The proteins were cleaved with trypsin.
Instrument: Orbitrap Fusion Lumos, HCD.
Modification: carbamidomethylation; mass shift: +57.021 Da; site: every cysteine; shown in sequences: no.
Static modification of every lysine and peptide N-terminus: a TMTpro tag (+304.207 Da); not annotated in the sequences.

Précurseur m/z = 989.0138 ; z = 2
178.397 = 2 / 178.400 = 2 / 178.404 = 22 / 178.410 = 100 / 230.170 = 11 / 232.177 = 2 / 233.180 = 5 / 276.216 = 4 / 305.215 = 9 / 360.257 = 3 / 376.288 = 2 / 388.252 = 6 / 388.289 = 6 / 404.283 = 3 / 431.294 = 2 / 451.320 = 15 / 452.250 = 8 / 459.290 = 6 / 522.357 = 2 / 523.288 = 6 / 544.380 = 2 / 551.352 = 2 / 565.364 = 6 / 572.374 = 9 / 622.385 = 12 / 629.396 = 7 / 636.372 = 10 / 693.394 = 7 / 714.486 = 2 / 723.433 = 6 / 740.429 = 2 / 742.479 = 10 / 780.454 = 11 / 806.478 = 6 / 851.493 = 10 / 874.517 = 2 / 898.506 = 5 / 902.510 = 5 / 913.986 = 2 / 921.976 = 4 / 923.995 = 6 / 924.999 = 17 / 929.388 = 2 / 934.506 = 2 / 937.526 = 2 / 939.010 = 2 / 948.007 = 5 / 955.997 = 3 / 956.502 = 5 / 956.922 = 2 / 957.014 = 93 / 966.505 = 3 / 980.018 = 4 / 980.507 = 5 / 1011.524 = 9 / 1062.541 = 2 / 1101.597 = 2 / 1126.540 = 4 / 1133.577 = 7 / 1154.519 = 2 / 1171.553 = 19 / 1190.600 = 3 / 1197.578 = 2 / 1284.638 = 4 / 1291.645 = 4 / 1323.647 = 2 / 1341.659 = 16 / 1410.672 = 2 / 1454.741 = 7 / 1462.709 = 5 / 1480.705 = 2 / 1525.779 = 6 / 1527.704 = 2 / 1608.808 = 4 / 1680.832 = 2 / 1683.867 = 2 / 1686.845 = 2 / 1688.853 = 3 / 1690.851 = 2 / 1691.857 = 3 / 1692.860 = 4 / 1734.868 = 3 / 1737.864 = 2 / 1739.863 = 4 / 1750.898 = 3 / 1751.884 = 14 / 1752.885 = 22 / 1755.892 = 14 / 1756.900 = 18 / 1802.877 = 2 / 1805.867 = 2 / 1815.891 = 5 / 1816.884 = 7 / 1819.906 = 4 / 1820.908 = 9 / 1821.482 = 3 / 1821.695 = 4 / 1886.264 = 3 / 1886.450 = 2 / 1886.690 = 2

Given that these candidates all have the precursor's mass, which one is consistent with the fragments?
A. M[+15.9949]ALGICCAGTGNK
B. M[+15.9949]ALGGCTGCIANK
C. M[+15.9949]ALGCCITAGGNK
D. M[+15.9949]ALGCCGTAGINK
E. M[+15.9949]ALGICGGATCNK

It's A: M[+15.9949]ALGICCAGTGNK. Totals of matched b and y ions: 20 for A, 10 for B, 13 for C, 10 for D and 14 for E.

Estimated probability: 99%
Explained peaks:
  957.014 precursor-CH4SO 2+
  1171.553 y8
  1341.659 y10
  451.320 y1
  622.385 y3
  780.454 y5
  851.493 y6
  742.479 b5-CH4SO
  636.372 b3
  572.374 b3-CH4SO
  305.215 intact tag
  1011.524 y7
  452.250 b1
  629.396 b4-CH4SO
  1454.741 y11
  693.394 b4
  1133.577 b8-CH4SO
  523.288 b2
  806.478 b5
  459.290 b2-CH4SO
  565.364 y2
  1525.779 y12
  723.433 y4
  1462.709 b12-CH4SO
  902.510 b6-CH4SO
  980.507 precursor-NH3 2+
  980.018 precursor-H2O 2+
  1126.540 b7
  1284.638 y9
  1291.645 b10-CH4SO
  1190.600 b9-CH4SO
  966.505 b6
  1197.578 b8
  1062.541 b7-CH4SO
  1323.647 y10-H2O
  1154.519 y8-NH3